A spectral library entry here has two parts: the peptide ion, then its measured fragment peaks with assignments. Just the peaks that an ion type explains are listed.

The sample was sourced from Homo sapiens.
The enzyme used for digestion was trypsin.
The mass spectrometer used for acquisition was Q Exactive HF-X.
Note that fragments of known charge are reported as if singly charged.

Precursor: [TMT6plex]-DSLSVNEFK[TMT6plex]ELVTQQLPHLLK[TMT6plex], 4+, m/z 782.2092
  (101.071; 11) (imm(Q))
  (102.055; 3) (imm(E))
  (110.071; 11) (imm(H))
  (120.081; 8) (imm(F))
  (207.124; 11) (internal PH-CO)
  (212.103; 3) (internal TQ-H2O)
  (223.155; 3) (internal HL-CO)
  (230.114; 7) (internal TQ)
  (230.170; 28) (cleaved tag)
  (235.119; 34) (internal PH)
  (251.150; 3) (internal HL)
  (257.124; 4) (internal QQ)
  (345.197; 7) (b1)
  (348.204; 5) (internal LPH)
  (358.172; 4) (internal TQQ)
  (376.276; 36) (y1)
  (432.230; 3) (b2)
  (487.308; 4) (internal K[TMT6plex]E)
  (489.360; 49) (y2)
  (545.314; 5) (b3)
  (602.444; 49) (y3)
  (614.335; 3) (b4-H2O)
  (632.346; 10) (b4)
  (713.403; 2) (b5-H2O)
  (739.503; 44) (y4)
  (836.556; 100) (y5)
  (845.456; 7) (b6)
  (949.641; 3) (y6)
  (974.499; 9) (b7)
  (1080.091; 3) (b15-H2O^2+)
  (1460.816; 12) (b9-H2O)
  (1478.829; 19) (b9)
  (1579.883; 6) (a10)
  (1607.869; 52) (b10)
  (1692.955; 6) (a11)
  (1703.926; 2) (b11-NH3)
  (1720.954; 48) (b11)
  (1792.022; 4) (a12)
  (1802.998; 2) (b12-NH3)
  (1820.022; 54) (b12)
  (1903.058; 10) (b13-H2O)
  (1921.072; 26) (b13)
  (2021.134; 8) (a14)
  (2031.118; 11) (b14-H2O)
  (2049.129; 31) (b14)
  (2149.189; 10) (a15)
  (2160.164; 7) (b15-NH3)
  (2177.189; 42) (b15)
  (2290.265; 13) (b16)
  (2524.393; 6) (b18)
Match probability: 0.99